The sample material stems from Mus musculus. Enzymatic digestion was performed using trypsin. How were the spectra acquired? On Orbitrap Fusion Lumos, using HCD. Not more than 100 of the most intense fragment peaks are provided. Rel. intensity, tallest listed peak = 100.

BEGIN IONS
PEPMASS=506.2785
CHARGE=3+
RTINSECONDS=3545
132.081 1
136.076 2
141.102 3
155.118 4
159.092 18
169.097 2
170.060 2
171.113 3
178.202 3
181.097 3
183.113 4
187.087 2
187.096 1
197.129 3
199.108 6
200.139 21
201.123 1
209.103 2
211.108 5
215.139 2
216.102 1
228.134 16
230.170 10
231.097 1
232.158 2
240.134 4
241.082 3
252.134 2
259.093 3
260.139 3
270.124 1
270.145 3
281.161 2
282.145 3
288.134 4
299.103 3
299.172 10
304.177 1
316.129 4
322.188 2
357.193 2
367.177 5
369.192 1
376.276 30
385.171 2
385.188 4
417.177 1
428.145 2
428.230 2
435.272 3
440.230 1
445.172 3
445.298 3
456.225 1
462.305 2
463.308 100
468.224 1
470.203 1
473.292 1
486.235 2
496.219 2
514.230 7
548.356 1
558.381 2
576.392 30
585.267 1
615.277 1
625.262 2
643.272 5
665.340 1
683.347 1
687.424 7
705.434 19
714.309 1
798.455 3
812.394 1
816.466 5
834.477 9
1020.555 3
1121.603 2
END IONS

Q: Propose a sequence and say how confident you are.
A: NLAPTWEELSK(+229.16) - secure, 99%

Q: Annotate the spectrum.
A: y1 = 376.276; y2 = 463.308; y2^2 = 232.158; y3 = 576.392; y4 = 705.434; y5 = 834.477; y6 = 1020.555; y7 = 1121.603; b2 = 228.134; b3 = 299.172; b6 = 683.347; b7 = 812.394; y2-18 = 445.298; y3-18 = 558.381; y4-18 = 687.424; y5-18 = 816.466; b2-17 = 211.108; b3-18 = 281.161; b3-17 = 282.145; b6-18 = 665.340; a2 = 200.139; internal AP-28 = 141.102; internal AP = 169.097; internal PT-28 = 171.113; internal PT-18 = 181.097; internal LS-18 = 183.113; internal PT = 199.108; internal LS = 201.123; internal EE-28 = 231.097; internal EE-18 = 241.082; internal APT-18 = 252.134; internal EE = 259.093; internal TW-28 = 260.139; internal TW-18 = 270.124; internal APT = 270.145; internal TW = 288.134; internal WE = 316.129; internal PTW-18 = 367.177; internal PTW = 385.188; internal TWE = 417.177; internal WEE = 445.172; internal APTW = 456.225; internal PTWE = 514.230; internal PTWEE = 643.272; imm(W) = 159.092; intact tag = 230.170